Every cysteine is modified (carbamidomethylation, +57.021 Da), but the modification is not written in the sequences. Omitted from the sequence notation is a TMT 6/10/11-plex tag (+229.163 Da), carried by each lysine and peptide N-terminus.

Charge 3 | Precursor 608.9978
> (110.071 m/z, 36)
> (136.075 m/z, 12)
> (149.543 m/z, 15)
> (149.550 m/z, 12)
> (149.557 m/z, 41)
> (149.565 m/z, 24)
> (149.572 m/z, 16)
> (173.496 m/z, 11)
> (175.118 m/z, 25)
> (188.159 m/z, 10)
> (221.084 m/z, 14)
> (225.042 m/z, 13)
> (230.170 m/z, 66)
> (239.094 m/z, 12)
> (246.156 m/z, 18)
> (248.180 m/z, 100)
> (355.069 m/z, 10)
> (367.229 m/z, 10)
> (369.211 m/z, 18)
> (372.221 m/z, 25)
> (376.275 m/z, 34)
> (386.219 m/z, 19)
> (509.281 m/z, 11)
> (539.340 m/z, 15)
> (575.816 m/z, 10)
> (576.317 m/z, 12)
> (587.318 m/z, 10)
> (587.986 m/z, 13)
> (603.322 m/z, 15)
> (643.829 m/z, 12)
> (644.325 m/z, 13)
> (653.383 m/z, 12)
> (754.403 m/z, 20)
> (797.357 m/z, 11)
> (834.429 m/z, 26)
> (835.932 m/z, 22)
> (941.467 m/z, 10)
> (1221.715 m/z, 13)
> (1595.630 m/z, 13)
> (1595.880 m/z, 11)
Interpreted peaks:
- y1 +K, 376.275
- y2 +Y, 539.340
- y3 +N, 653.383
- y5 +CQ, 941.467
- b4^2, 386.219
- b8^2, 643.829
- b4-17, 754.403
- parent-17^3, 603.322
- imm. Y, 136.075
- cleaved tag, 230.170
- b8^2 isotope, 644.325
Best hit: QRQEICQNYK
Match confidence: confident, 99%
Mods: only the fixed ones
Formula: C72[13C]8H131N21[15N]2O23S
Monoisotopic mass: 1823.9718 Da
Precursor mass error: -0.1 ppm
Intensity explained: 29%
Cleavages seen: 5 of 9
Measured neutral mass: 1823.972 Da

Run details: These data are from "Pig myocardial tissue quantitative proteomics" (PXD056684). The sample was obtained from Sus scrofa domesticus. Conditions of this sample: strain: Large White; material: myocardial tissue. The digesting enzyme was trypsin. MS2 spectra: HCD, acquired on Orbitrap Fusion.